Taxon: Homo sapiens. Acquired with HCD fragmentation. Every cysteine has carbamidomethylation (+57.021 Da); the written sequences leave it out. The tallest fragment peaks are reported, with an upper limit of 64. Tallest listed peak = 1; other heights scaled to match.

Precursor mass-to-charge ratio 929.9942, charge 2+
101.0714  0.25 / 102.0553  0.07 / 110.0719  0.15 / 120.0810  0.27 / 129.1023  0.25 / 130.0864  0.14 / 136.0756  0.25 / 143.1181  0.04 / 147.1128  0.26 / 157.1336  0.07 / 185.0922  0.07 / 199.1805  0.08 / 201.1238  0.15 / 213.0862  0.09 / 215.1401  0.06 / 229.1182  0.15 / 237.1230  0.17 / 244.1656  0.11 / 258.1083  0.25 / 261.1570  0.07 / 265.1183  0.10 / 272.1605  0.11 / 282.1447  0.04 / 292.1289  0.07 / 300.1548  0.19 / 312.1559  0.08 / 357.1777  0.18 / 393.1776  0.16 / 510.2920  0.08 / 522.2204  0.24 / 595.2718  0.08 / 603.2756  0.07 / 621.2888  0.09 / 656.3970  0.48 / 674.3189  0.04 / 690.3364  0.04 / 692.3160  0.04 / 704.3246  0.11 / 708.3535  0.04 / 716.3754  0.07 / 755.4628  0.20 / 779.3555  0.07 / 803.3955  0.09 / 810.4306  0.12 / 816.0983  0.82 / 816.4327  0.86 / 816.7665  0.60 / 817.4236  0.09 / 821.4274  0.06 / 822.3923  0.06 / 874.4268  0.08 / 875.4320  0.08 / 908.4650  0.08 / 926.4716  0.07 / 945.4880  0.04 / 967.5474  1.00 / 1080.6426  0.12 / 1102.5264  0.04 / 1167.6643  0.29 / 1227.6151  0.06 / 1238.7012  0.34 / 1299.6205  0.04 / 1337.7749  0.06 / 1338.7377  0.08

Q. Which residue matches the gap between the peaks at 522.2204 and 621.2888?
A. Taking the difference yields 99.0684, in agreement with valine (V), residue mass 99.0684.

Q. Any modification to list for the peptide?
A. No modifications to list.

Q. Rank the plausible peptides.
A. TYQEVASLPDVPADLLK
Chance of being right: 0.99
Not ruled out: none

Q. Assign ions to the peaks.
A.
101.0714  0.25 immonium Q / 102.0553  0.07 immonium E / 110.0719  0.15 unknown / 120.0810  0.27 unknown / 129.1023  0.25 y1-H2O+ / 130.0864  0.14 y1-NH3+ / 136.0756  0.25 immonium Y / 143.1181  0.04 unknown / 147.1128  0.26 y1+ / 157.1336  0.07 unknown / 185.0922  0.07 int. PD-CO / 199.1805  0.08 unknown / 201.1238  0.15 int. SL / 213.0862  0.09 int. PD / 215.1401  0.06 unknown / 229.1182  0.15 int. EV / 237.1230  0.17 a2+ / 244.1656  0.11 unknown / 258.1083  0.25 int. QE / 261.1570  0.07 unknown / 265.1183  0.10 b2+ / 272.1605  0.11 int. ASL / 282.1447  0.04 int. EVA-H2O / 292.1289  0.07 int. YQ / 300.1548  0.19 int. EVA / 312.1559  0.08 int. PDV / 357.1777  0.18 int. QEV / 393.1776  0.16 b3+ / 510.2920  0.08 int. PADLL / 522.2204  0.24 b4+ / 595.2718  0.08 int. PDVPAD / 603.2756  0.07 b5-H2O+ / 621.2888  0.09 b5+ / 656.3970  0.48 y6+ / 674.3189  0.04 b6-H2O+ / 690.3364  0.04 unknown / 692.3160  0.04 unknown / 704.3246  0.11 unknown / 708.3535  0.04 unknown / 716.3754  0.07 unknown / 755.4628  0.20 y7+ / 779.3555  0.07 b7+ / 803.3955  0.09 unknown / 810.4306  0.12 unknown / 816.0983  0.82 unknown / 816.4327  0.86 unknown / 816.7665  0.60 unknown / 817.4236  0.09 unknown / 821.4274  0.06 unknown / 822.3923  0.06 unknown / 874.4268  0.08 b8-H2O+ / 875.4320  0.08 b8-H2O+ 13C / 908.4650  0.08 unknown / 926.4716  0.07 unknown / 945.4880  0.04 unknown / 967.5474  1.00 y9+ / 1080.6426  0.12 unknown / 1102.5264  0.04 unknown / 1167.6643  0.29 y11+ / 1227.6151  0.06 unknown / 1238.7012  0.34 y12+ / 1299.6205  0.04 unknown / 1337.7749  0.06 y13+ / 1338.7377  0.08 unknown

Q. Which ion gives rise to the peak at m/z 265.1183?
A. m/z 265.1183 is due to b2+, that is, the first 2 residues (TY), charge 1+.

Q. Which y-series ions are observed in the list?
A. y1, y6, y7, y9, y11, y12 and y13.

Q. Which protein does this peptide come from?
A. Aspartyl/asparaginyl beta-hydroxylase (ASPH, Q12797), residues 404 to 420.

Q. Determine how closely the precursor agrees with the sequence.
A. Theoretical m/z 929.9935; mass error +0.8 ppm.